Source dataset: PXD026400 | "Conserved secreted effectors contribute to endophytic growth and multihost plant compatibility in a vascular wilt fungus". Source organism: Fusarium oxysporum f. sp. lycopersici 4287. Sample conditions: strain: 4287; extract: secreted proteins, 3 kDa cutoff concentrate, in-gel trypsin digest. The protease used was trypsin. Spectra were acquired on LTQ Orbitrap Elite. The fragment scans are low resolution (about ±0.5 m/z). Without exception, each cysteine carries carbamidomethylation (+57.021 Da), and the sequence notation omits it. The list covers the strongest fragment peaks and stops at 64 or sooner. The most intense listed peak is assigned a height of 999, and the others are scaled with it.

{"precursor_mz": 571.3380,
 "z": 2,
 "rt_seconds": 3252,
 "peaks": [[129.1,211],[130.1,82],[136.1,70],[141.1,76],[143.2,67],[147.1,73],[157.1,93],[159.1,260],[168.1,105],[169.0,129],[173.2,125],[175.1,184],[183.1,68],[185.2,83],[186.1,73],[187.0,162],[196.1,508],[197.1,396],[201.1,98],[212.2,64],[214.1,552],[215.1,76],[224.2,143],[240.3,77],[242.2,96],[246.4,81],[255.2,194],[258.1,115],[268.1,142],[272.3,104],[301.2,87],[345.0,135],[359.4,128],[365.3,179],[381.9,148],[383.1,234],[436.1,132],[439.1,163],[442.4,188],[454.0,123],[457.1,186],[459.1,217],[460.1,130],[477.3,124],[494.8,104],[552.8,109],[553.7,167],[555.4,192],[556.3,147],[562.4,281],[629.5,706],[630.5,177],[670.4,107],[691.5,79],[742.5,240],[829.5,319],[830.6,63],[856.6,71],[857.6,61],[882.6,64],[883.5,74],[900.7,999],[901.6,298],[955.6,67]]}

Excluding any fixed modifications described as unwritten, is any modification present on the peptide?
No modifications to list.

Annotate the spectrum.
  157.1 y1-H2O
  175.1 y1
  214.1 a2
  224.2 b2-H2O
  242.2 b2
  345.0 y3
  459.1 y4
  555.4 y5-NH3
  562.4 p-H2O 2+
  629.5 y6
  630.5 y6 isotope
  742.5 y7
  829.5 y8
  830.6 y8 isotope
  882.6 y9-H2O
  883.5 y9-NH3
  900.7 y9
  901.6 y9 isotope

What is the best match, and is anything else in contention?
QIASLGLNAVR
ID confidence: firm, 99%

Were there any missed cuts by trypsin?
Count: 0.